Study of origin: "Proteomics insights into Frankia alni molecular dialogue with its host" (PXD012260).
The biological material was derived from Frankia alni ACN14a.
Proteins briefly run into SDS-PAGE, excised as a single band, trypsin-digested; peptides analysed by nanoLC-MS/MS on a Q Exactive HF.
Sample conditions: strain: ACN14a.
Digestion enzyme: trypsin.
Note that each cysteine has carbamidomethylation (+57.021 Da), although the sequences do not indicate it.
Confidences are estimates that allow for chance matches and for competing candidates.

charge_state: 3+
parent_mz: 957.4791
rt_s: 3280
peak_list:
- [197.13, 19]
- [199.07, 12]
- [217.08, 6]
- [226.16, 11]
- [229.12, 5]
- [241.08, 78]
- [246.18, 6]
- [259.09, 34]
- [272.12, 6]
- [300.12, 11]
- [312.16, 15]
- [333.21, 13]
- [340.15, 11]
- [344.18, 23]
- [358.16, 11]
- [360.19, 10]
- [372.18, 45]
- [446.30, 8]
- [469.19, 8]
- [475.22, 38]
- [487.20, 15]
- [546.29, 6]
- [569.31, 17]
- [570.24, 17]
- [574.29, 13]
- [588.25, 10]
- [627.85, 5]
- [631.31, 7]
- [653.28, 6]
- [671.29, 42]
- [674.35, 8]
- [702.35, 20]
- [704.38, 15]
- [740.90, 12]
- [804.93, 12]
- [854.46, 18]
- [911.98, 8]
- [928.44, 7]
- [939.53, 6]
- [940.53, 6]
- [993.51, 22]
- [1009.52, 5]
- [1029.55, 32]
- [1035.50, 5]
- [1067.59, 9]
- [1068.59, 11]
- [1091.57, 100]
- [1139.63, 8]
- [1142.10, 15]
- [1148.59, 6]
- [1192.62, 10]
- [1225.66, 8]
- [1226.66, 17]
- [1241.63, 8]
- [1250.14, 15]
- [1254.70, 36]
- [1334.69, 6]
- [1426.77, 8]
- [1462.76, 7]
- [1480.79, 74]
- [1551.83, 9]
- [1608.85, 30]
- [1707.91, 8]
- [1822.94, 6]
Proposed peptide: [Acetyl]-SEIDTTPVYDVGAPEPKPIDEELSVK
How sure: 0.99
Modifications: acetylation on the N-terminus
Chemical formula: C127H200N28O47
Mass error: +1.2 ppm
Share of listed intensity explained: 83%
Protein match: Uncharacterized protein (FRAAL5837, Q0RDK0)
Neutral mass: 2869.415 Da
Peak annotations: 1091.57 = y_20++, 241.08 = b_2-H2O, 1480.79 = y_13, 372.18 = b_3, 671.29 = b_6-H2O, 475.22 = internal PVYD, 1254.70 = y_11, 259.09 = b_2, 1029.55 = y_9, 1608.85 = y_15, 344.18 = a_3, 993.51 = y_18++, 197.13 = internal PV, 854.46 = y_16++, 570.24 = b_5-H2O, 1142.10 = y_21++, 1250.14 = y_23++, 704.38 = y_6, 487.20 = b_4, 333.21 = y_3, 574.29 = internal PVYDV, 804.93 = y_15++, 740.90 = y_13++, 199.07 = internal DT-H2O, 358.16 = internal EID, 340.15 = internal EID-H2O, 226.16 = internal PK, 1192.62 = y_22++, 360.19 = internal PVY, 588.25 = b_5, 1551.83 = y_14, 1707.91 = y_16, 446.30 = y_4, 911.98 = y_17++, 1241.63 = y_23-NH3++, 469.19 = b_4-H2O, 1139.63 = y_10-H2O, 631.31 = internal PVYDVG, 1822.94 = y_17, 272.12 = internal DVG, 246.18 = y_2, 217.08 = internal DT, 229.12 = internal ID, 627.85 = y_11++